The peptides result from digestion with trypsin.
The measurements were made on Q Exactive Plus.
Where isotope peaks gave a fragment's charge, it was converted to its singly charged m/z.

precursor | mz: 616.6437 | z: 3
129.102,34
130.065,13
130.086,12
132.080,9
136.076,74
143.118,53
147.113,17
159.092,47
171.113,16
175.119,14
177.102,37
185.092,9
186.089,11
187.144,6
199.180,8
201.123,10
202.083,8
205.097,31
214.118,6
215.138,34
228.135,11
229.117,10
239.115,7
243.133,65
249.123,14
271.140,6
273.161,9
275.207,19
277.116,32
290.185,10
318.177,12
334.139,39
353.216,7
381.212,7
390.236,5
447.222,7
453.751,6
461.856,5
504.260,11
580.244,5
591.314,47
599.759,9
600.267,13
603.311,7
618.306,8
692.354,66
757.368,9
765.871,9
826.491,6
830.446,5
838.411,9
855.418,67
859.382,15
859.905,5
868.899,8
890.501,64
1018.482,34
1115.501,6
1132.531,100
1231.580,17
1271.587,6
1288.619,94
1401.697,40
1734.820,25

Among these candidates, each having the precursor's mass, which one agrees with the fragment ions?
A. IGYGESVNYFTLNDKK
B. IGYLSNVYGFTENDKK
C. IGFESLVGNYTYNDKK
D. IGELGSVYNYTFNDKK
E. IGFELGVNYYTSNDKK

Option E: IGFELGVNYYTSNDKK. Compare the matched b and y ions: 6 for A, 5 for B, 9 for C, 5 for D and 17 for E.

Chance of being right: 99%
Fragment assignments: y_1-H2O at 129.102, y_1-NH3 at 130.086, imm Y at 136.076, a_2 at 143.118, y_1 at 147.113, b_2 at 171.113, GF-CO internal at 177.102, SN internal at 202.083, GF internal at 205.097, VN internal at 214.118, EL-CO internal at 215.138, EL internal at 243.133, FE-CO internal at 249.123, GVN internal at 271.140, y_2 at 275.207, FE internal at 277.116, a_3 at 290.185, b_3 at 318.177, GFE internal at 334.139, y_3 at 390.236, b_4 at 447.222, y_5 at 591.314, y_6 at 692.354, y_13-NH3^2 at 757.368, y_13^2 at 765.871, b_8 at 830.446, y_7 at 855.418, y_8 at 1018.482, y_9-NH3 at 1115.501, y_9 at 1132.531, y_10 at 1231.580, y_11-NH3 at 1271.587, y_11 at 1288.619, y_12 at 1401.697, y_15 at 1734.820